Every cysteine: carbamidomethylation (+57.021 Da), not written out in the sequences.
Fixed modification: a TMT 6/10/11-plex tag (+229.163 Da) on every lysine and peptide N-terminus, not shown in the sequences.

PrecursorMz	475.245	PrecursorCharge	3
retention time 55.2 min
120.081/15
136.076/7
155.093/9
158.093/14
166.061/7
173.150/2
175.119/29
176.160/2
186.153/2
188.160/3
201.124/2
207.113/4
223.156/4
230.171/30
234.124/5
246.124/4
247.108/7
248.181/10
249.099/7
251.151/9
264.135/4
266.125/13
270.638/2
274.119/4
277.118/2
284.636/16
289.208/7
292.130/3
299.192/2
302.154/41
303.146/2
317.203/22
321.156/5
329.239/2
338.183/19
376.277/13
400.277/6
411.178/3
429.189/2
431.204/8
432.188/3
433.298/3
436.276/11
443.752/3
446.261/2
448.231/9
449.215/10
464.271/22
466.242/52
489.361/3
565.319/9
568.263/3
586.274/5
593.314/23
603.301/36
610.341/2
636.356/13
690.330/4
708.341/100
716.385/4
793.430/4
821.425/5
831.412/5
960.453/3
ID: SFEDIHQYR
Conf.: 99%
Mods: only the fixed ones; Calculated monoisotopic mass: 1422.7095 Da; Backbone bonds with an ion: 8 of 8; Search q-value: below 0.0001
Marked peaks: imm(F) (120.081), imm(Y) (136.076), y1-NH3+ (158.093), y1+ (175.119), IH-CO internal (223.156), whole tag (230.171), IH internal (251.151), QY-CO internal (264.135), HQ internal (266.125), FE internal (277.118), a1+ (289.208), QY internal (292.130), y4++ (302.154), b1+ (317.203), y2-NH3+ (321.156), y2+ (338.183), HQY internal (429.189), a2+ (436.276), b2-H2O+ (446.261), y3-H2O+ (448.231), y3-NH3+ (449.215), b2+ (464.271), y3+ (466.242), a3+ (565.319), y4-NH3+ (586.274), b3+ (593.314), y4+ (603.301), b4-H2O+ (690.330), b4+ (708.341), y5+ (716.385), a5+ (793.430), b5+ (821.425), y6+ (831.412), y7+ (960.453)

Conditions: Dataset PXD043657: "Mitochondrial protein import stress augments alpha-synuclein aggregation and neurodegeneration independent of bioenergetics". The material is from Mus musculus. Sample details: material: spinal cord, Triton X-100 insoluble fraction; extract: 0.5% Triton X-100 insoluble fraction. Peptides were produced with trypsin as the protease. MS used: Orbitrap Fusion Lumos.